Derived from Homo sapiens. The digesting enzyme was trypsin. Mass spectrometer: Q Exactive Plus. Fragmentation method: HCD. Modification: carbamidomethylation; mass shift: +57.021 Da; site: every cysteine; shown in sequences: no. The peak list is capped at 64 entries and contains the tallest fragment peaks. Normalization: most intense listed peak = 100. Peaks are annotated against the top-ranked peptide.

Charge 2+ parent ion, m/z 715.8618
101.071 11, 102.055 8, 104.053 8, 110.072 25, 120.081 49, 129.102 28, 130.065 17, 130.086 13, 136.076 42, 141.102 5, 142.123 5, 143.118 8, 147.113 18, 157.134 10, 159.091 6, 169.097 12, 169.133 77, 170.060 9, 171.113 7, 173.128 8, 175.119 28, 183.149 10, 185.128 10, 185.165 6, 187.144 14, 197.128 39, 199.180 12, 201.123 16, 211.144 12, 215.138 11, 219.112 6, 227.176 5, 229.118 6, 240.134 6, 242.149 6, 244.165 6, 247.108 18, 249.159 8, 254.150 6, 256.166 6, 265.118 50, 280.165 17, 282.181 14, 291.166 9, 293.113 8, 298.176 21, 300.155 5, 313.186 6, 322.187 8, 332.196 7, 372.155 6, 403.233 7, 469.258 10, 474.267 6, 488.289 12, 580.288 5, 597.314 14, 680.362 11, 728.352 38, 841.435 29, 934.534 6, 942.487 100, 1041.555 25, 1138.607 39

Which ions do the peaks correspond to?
[(175.119, "y1 +R"), (322.187, "y2 +F"), (469.258, "y3 +F"), (597.314, "y4 +Q"), (728.352, "y5 +M"), (841.435, "y6 +L"), (942.487, "y7 +T"), (1041.555, "y8 +V"), (1138.607, "y9 +P"), (293.113, "b2 +EY"), (580.288, "y4-NH3"), (372.155, "b3-H2O"), (102.055, "a1"), (265.118, "a2"), (169.133, "PV-CO internal"), (173.128, "VT-CO internal"), (187.144, "TL-CO internal"), (197.128, "PV internal"), (201.123, "VT internal"), (215.138, "TL internal"), (280.165, "PVT-H2O internal"), (298.176, "PVT internal"), (101.071, "Q immonium"), (104.053, "M immonium"), (120.081, "F immonium"), (136.076, "Y immonium")]

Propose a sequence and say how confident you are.
EYPVTLMQFFR (confidence 99%)